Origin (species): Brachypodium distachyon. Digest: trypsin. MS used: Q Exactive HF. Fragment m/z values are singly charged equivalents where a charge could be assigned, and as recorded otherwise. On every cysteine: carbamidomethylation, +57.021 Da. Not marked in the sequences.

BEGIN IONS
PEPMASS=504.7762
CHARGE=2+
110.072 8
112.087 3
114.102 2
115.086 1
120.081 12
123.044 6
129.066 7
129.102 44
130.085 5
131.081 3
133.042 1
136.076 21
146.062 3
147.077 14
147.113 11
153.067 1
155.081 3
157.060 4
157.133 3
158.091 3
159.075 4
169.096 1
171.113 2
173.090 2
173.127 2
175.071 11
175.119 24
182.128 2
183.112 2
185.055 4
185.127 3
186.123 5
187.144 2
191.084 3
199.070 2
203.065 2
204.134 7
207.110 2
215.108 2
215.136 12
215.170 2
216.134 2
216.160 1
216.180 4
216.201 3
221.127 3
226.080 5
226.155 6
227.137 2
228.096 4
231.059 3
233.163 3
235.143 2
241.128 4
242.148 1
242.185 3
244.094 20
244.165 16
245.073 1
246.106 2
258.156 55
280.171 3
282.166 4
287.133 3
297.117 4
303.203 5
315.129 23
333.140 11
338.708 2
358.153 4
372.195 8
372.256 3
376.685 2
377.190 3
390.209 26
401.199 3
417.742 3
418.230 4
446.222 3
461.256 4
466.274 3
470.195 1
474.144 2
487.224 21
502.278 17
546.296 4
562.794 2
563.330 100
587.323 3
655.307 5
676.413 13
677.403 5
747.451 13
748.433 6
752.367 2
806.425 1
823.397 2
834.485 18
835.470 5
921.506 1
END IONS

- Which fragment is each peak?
  y4 563.33, y1 175.12, b4-H2O 315.13, Y immonium 136.08, b3-H2O 244.09, y7 834.49, a2 147.08, y5 676.41, y6 747.45, b2 175.07, b4 333.14, internal SA 159.08, a5 418.23, y4^2 282.17, internal SSA-H2O 228.10, y4-NH3 546.30, y8^2 461.26, b2-H2O 157.06, y1-NH3 158.09, y3 466.27, internal AL 185.13, internal AL-CO 157.13, y7^2 417.74, b5 446.22, R-NH3 immonium 112.09, internal SA-CO 131.08, y5^2 338.71, internal SSA 246.11, y8 921.51

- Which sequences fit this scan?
  SSSALPYKR
Probability: 0.99

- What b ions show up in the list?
  b2, b4 and b5.

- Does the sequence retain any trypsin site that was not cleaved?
  1 missed: after K8.

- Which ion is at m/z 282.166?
  The annotation at m/z 282.166 is y4^2, which stands for the last 4 residues (PYKR), charge 2+.